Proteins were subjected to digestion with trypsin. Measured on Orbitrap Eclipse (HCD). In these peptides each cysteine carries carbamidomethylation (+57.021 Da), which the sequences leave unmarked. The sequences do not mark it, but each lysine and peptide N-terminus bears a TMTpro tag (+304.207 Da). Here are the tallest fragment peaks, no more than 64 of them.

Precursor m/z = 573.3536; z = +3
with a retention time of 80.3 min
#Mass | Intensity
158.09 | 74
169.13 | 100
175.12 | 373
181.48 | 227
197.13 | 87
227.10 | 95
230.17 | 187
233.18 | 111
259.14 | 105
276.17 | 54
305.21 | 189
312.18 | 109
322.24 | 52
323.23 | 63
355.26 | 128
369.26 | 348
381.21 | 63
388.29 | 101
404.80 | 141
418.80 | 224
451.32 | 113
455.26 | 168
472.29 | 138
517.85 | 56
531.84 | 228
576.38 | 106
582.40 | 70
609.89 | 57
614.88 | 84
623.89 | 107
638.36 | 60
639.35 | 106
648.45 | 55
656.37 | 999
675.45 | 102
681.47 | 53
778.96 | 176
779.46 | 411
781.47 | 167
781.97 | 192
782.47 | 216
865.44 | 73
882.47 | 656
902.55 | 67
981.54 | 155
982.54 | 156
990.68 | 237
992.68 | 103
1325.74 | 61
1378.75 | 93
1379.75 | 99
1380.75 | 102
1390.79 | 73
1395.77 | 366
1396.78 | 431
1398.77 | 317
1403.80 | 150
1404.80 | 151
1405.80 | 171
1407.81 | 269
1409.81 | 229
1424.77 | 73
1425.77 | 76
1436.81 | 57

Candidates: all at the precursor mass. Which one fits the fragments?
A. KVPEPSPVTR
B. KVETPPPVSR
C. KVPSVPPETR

Answer: A
Count of matched b and y ions: 10 for A, 5 for B and 6 for C.

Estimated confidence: confident
Interpreted peaks: {"175.12": "y1 +R", "276.17": "y2 +T", "472.29": "y4 +PV", "656.37": "y6 +PS", "882.47": "y8 +PE", "981.54": "y9 +V", "369.26": "b1(2+) +K", "418.80": "b2(2+) +V", "531.84": "b4(2+) +PE", "623.89": "b6(2+) +PS", "158.09": "y1-17", "259.14": "y2-17", "455.26": "y4-17", "638.36": "y6-18", "639.35": "y6-17", "865.44": "y8-17", "614.88": "b6-18(2+)", "381.21": "internal PSPV", "305.21": "tag ion", "982.54": "y9 iso1"}